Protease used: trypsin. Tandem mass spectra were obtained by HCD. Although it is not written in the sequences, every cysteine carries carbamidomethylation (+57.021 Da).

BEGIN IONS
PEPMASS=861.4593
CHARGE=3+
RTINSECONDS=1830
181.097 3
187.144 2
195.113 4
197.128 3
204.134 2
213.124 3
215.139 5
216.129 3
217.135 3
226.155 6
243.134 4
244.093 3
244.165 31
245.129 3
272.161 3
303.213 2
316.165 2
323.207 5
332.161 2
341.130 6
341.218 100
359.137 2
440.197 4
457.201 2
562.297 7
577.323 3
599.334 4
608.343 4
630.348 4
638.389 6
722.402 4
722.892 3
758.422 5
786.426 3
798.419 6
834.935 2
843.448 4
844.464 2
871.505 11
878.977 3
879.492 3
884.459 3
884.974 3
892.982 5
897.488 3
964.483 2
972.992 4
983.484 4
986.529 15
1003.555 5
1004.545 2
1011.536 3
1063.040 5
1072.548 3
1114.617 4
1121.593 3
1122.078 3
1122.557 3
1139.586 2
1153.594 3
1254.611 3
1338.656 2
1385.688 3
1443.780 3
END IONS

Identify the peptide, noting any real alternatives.
LEYRPVIDKTLDQNVCPTVPPK
Match probability: 99%

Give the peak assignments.
341.218: y3
244.165: y2
986.529: b8
871.505: b7
562.297: b4
226.155: y2-H2O
341.130: internal-CPT-H2O
638.389: y6
798.419: y7
323.207: y3-H2O
758.422: b6
892.982: b15²⁺
215.139: a2
1063.040: b18-H2O²⁺
608.343: b10²⁺
972.992: b16²⁺
843.448: b14²⁺
1114.617: b9
195.113: internal-PP
722.402: b12²⁺
599.334: b10-H2O²⁺
243.134: b2
1443.780: b12
1011.536: y9
884.459: b15-NH3²⁺
1121.593: b19²⁺
1122.557: y10-NH3
1254.611: y11
244.093: internal-DQ
897.488: y8
786.426: b13²⁺
197.128: internal-PV
1139.586: y10
964.483: b16-NH3²⁺
359.137: internal-CPT
834.935: b14-NH3²⁺

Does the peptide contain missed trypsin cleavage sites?
The peptide has 1, after K9.